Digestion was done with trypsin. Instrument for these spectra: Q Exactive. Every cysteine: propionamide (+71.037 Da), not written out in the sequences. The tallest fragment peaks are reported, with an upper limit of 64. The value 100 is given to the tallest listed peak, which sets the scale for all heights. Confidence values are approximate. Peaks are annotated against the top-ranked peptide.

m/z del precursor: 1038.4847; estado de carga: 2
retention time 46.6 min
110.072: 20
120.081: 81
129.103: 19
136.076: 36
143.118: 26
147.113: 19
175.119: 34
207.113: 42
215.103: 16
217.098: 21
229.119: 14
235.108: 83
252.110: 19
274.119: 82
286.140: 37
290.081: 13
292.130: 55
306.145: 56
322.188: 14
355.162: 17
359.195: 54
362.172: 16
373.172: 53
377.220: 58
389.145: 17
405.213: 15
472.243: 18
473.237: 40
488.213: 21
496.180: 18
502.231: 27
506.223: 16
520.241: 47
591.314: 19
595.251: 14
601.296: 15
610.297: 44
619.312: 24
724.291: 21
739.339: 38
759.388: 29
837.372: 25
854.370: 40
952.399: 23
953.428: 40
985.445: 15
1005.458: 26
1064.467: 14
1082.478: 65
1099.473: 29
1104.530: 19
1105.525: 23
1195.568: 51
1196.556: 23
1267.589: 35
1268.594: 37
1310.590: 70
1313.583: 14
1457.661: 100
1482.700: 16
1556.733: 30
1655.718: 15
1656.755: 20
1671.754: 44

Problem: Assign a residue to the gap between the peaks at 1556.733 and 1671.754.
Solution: Taking the difference yields 115.021, in agreement with aspartate (D), residue mass 115.027.

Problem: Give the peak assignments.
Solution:
y12 1457.661
b2 235.108
b3-H2O 274.119
Imm-F 120.081
y11 1310.590
y9 1082.478
a4 377.220
b3 292.130
y3 359.195
SGID internal 373.172
y10 1195.568
b5 520.241
y14 1671.754
y5 610.297
a2 207.113
y4 473.237
y8 953.428
y7 854.370
y6 739.339
GID internal 286.140
y13 1556.733
b5-H2O 502.231
b6 619.312
b10-H2O 1105.525
b2-H2O 217.098
Imm-H 110.072
y1 147.113
HN internal 252.110
a6 591.314
y1-H2O 129.103
DEHN internal 496.180
DVF internal 362.172
DV internal 215.103
b6-H2O 601.296
b4 405.213
y9-H2O 1064.467
ID internal 229.119

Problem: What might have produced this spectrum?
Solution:
#1 FSGIDVFDIEVDEHNPDK 0.99
Likely interfering peptide: YAALCDVYVMDAFGTAHR/2 at m/z 1037.48, with y1 175.119, b3 306.145, y7 759.388, y9 1005.458, y10 1104.530, y11 1267.589